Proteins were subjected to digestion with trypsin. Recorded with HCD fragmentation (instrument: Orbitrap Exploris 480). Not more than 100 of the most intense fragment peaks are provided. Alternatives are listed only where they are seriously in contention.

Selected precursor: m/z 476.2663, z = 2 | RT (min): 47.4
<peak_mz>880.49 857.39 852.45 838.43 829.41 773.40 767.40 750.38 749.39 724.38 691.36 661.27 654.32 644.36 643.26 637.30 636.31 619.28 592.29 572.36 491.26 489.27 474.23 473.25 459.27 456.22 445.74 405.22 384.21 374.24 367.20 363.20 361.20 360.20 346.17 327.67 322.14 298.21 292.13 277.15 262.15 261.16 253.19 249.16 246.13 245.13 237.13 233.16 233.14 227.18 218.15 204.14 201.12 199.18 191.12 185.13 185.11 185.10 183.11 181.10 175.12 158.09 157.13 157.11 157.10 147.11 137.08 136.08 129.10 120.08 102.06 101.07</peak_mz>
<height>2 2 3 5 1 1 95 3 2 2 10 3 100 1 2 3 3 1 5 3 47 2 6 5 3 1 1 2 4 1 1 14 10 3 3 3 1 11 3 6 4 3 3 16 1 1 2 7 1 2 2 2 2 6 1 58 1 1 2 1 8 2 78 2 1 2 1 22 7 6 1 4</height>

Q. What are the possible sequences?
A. ALLYQTSR [99%]

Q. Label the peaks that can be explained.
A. 175.12 (y1); 262.15 (y2); 363.20 (y3); 491.26 (y4); 246.13 (y4++); 654.32 (y5); 327.67 (y5++); 767.40 (y6); 384.21 (y6++); 880.49 (y7); 185.13 (b2); 298.21 (b3); 158.09 (y1-NH3); 245.13 (y2-NH3); 346.17 (y3-NH3); 473.25 (y4-H2O); 474.23 (y4-NH3); 237.13 (y4-H2O++); 636.31 (y5-H2O); 637.30 (y5-NH3); 749.39 (y6-H2O); 750.38 (y6-NH3); 157.13 (a2); 199.18 (int(LL-CO)); 227.18 (int(LL)); 249.16 (int(LY-CO)); 277.15 (int(LY)); 292.13 (int(YQ)); 405.22 (int(LYQ)); 101.07 (Imm-Q); 136.08 (Imm-Y)
Looks chimeric with: RGDMNSPVLVGGAR (3+), giving 360.20 (y4); 459.27 (y5); 661.27 (b6); 857.39 (b8)